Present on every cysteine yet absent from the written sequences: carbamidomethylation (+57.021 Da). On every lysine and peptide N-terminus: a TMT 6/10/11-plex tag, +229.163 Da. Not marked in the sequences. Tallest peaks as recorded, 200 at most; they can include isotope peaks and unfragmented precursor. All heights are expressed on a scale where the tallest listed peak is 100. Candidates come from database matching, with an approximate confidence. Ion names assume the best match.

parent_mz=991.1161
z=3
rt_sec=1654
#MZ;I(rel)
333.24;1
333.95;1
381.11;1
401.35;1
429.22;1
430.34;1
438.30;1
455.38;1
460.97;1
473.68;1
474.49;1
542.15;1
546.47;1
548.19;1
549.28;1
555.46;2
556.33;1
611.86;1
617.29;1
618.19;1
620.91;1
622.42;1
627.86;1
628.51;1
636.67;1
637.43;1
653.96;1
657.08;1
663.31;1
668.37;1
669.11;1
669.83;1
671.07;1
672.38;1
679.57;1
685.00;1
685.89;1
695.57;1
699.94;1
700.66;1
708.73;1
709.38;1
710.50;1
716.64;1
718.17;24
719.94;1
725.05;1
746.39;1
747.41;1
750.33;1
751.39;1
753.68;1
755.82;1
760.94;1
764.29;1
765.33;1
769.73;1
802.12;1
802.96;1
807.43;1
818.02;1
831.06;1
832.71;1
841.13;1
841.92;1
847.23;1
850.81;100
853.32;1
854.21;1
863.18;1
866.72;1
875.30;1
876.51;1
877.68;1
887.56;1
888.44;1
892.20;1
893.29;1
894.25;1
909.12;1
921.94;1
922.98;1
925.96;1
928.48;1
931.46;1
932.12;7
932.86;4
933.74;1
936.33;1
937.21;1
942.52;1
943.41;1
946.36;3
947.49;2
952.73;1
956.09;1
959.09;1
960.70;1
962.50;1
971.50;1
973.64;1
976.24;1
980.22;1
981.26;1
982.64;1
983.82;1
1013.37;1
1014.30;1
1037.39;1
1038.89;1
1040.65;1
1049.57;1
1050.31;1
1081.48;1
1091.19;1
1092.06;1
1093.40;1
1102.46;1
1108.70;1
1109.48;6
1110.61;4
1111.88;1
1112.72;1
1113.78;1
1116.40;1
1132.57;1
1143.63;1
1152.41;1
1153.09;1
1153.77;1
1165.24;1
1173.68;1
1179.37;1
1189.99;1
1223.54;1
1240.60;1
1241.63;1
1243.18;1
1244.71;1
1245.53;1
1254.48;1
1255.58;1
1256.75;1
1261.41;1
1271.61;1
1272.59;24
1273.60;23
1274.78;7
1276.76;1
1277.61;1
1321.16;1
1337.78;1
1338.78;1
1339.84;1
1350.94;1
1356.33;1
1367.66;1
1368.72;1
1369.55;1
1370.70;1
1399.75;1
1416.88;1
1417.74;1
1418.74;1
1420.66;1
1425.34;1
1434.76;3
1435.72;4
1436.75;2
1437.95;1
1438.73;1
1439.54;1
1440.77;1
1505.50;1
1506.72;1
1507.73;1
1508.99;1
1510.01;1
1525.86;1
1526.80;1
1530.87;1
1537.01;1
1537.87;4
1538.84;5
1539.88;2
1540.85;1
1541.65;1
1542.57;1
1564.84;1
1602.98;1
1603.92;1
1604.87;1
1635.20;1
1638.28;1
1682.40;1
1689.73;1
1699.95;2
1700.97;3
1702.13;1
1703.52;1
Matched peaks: 1434.76 (y(13)+) | 718.17 (y(13)++) | 850.81 (y(16)++) | 932.12 (y(17)++) | 946.36 (b(6)+) | 1109.48 (b(7)+) | 1272.59 (b(8)+) | 1537.87 (b(11)+) | 947.49 (b(6)+ isotope) | 1110.61 (b(7)+ isotope) | 1273.60 (b(8)+ isotope)
Possible peptides:
1. EEEEEAYYPPAPPPYSETDSQASR - 60%
Neutral mass: 2970.326 Da

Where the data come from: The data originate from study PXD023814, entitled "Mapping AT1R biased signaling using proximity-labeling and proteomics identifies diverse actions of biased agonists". The biological material was derived from Homo sapiens. The digest was prepared with trypsin. Fragmentation used: CID. The fragment scans are low resolution (about ±0.5 m/z).